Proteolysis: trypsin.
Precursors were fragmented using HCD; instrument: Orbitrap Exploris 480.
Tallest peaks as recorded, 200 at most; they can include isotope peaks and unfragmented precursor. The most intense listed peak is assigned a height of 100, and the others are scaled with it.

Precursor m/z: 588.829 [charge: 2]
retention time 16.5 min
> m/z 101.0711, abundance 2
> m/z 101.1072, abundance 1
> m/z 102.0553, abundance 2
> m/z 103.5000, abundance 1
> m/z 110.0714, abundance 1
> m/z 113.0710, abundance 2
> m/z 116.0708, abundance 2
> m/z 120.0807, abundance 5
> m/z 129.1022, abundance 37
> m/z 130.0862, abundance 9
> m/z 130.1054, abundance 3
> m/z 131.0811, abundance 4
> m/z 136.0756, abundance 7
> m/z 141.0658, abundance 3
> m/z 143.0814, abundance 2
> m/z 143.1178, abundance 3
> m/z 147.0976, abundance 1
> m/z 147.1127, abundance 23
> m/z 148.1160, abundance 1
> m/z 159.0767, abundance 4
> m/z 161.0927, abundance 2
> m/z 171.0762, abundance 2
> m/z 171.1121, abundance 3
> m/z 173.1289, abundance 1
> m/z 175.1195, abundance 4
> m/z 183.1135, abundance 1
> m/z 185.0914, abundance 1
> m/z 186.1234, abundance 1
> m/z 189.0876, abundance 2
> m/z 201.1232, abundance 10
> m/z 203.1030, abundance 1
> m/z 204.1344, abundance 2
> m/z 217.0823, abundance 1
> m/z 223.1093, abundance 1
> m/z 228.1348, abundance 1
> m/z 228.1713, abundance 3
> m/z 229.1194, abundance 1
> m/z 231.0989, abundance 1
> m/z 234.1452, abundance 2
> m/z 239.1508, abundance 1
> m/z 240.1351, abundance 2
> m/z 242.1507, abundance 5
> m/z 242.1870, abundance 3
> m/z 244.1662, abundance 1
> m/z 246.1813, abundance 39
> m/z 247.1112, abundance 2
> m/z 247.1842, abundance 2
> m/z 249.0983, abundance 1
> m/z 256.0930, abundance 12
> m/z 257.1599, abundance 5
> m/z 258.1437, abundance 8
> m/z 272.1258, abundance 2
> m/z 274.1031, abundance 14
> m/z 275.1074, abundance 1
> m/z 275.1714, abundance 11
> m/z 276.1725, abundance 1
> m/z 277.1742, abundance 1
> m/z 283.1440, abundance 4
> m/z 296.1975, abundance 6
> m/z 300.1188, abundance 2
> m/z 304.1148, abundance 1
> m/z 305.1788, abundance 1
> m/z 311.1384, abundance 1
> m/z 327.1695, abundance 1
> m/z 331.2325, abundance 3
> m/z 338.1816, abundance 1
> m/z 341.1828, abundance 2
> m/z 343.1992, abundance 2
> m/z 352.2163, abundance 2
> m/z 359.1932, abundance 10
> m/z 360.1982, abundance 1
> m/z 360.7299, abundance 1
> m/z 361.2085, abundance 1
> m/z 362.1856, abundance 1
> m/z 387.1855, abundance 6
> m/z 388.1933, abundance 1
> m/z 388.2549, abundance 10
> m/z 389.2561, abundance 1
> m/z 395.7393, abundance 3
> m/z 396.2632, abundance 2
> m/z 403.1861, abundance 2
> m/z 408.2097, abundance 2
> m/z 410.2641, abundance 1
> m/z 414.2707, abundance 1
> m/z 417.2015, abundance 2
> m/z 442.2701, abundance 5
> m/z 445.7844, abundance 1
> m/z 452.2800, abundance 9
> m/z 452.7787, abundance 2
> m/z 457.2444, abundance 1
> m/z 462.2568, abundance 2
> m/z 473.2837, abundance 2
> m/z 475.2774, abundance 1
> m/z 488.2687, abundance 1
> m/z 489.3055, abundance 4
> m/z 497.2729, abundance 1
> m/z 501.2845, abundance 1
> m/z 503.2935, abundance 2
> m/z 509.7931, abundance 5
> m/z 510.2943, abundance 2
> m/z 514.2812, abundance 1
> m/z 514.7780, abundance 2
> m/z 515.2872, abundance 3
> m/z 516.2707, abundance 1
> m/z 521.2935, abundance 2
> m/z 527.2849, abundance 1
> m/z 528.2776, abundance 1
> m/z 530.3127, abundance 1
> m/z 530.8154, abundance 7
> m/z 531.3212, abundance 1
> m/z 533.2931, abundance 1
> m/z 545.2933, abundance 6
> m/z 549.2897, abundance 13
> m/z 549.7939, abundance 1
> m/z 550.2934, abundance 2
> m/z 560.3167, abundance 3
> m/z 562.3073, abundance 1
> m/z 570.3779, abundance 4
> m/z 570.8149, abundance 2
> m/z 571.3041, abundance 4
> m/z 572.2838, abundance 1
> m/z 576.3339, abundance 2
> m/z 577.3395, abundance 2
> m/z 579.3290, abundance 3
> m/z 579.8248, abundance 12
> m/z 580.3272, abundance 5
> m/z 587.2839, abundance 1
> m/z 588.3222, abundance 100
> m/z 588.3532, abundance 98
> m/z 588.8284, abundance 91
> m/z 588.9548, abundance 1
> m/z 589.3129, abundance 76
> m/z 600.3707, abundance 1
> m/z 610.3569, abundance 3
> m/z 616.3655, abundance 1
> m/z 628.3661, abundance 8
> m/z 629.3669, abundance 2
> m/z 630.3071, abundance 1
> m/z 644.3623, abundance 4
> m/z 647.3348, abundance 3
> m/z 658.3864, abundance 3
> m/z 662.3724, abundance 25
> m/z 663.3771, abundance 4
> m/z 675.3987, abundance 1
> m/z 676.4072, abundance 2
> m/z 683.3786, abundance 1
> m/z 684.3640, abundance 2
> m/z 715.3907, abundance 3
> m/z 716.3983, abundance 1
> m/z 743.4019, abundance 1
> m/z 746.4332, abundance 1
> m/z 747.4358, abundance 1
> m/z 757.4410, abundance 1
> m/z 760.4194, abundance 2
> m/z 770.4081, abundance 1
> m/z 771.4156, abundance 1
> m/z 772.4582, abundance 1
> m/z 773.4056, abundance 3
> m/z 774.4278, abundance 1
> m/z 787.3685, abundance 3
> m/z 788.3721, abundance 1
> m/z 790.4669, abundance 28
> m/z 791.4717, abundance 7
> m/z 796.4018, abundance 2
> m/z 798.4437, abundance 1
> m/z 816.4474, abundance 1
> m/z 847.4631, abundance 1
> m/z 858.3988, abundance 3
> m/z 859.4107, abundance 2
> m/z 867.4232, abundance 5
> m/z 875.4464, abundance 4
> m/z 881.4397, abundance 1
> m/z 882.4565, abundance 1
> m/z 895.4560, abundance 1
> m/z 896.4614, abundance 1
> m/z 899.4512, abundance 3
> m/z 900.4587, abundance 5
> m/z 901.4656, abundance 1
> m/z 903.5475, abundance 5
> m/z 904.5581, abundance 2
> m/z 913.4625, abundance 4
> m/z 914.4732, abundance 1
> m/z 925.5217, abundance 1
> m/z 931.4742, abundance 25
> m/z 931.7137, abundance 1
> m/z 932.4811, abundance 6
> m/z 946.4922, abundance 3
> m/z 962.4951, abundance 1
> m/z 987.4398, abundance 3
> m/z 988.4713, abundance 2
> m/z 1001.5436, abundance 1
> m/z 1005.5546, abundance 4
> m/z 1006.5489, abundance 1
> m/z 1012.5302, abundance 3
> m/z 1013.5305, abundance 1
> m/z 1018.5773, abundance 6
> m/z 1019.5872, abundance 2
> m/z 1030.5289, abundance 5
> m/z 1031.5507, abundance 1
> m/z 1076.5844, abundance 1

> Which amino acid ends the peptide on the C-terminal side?
Residue: lysine (K).

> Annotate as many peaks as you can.
101.11 Imm-K | 129.10 y1-H2O | 130.09 y1-NH3 | 130.11 y1-H2O isotope | 131.08 a2 | 141.07 b2-H2O | 147.11 y1 | 148.12 y1 isotope | 159.08 b2 | 161.09 internal ST-CO | 171.08 internal ST-H2O | 173.13 internal LS-CO | 183.11 internal LS-H2O | 189.09 internal ST | 201.12 internal LS | 217.08 internal TD | 228.17 y2-H2O | 229.12 internal DI | 242.19 internal IK | 246.18 y2 | 247.18 y2 isotope | 256.09 b3-H2O | 258.14 b5 2+ | 274.10 b3 | 275.11 b3 isotope | 304.11 internal STD | 343.20 y3-H2O | 359.19 a4 | 360.20 a4 isotope | 361.21 y3 | 387.19 b4 | 395.74 y7 2+ | 417.20 internal LSTD | 452.28 y8 2+ | 452.78 y8 2+ isotope | 462.26 y4 | 497.27 b5-H2O | 501.28 y9-NH3 2+ | 509.79 y9 2+ | 510.29 y9 2+ isotope | 515.29 b5 | 549.29 y5 | 550.29 y5 isotope | 560.32 y10 2+ | 579.82 precursor-H2O 2+ | 580.33 precursor-H2O 2+ isotope | 588.83 precursor 2+ | 600.37 a6 | 610.36 b6-H2O | 628.37 b6 | 629.37 b6 isotope | 644.36 y6-H2O | 662.37 y6 | 663.38 y6 isotope | 772.46 y7-H2O | 790.47 y7 | 791.47 y7 isotope | 816.45 b8 | 903.55 y8 | 904.56 y8 isotope | 913.46 b9-H2O | 914.47 b9-H2O isotope | 931.47 b9 | 932.48 b9 isotope | 1001.54 y9-NH3 | 1012.53 b10-H2O | 1013.53 b10-H2O isotope | 1018.58 y9 | 1019.59 y9 isotope

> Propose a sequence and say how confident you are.
GTDIKLSTDVK
Confidence: confident, 99%
Other contenders: -

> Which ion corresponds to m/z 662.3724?
Peak m/z 662.3724 -> y6: the last 6 residues (LSTDVK), charge 1+.

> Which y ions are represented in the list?
y1, y2, y3, y4, y5, y6, y7, y8, y9 and y10.

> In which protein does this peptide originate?
Protein translocase subunit SecA (secA, F0RFD6, Cellulophaga lytica), residues 690 to 700.

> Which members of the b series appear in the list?
b2, b3, b4, b5, b6, b8 and b9.